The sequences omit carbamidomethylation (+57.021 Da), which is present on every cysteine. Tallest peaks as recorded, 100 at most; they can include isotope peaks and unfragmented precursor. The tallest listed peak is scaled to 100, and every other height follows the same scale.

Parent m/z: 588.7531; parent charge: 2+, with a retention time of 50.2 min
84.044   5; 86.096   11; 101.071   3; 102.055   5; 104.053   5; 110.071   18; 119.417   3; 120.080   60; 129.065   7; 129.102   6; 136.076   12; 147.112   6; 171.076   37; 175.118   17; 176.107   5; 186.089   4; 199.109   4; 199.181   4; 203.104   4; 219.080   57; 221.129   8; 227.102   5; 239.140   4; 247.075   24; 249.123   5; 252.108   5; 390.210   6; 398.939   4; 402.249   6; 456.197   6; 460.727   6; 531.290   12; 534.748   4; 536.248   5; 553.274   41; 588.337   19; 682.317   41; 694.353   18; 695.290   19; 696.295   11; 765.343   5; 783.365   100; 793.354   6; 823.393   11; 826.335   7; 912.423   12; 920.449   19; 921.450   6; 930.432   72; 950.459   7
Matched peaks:
84.044  immonium E-H2O
102.055  immonium E
104.053  immonium M
120.080  immonium F
136.076  immonium Y
175.118  y1
219.080  a2
221.129  internal FT-CO
247.075  b2
249.123  internal FT
390.210  y3
536.248  y4-NH3
553.274  y4
682.317  y5
783.365  y6
912.423  y7-H2O
930.432  y7
What it could be: {"DMFTEYNTR": 0.99}
Chemical formula: C50H73N13O18S; Calculated monoisotopic mass: 1175.4917 Da; Mass error: -0.1 ppm; Precursor neutral mass: 1175.492 Da

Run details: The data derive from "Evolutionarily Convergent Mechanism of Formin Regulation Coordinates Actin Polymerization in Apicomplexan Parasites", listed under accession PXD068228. Material from Toxoplasma gondii ME49 was analysed. Experimental condition: strain: ME49; extract: in-gel tryptic digest. Protein cleavage by trypsin. Mass spectrometer: Orbitrap Eclipse.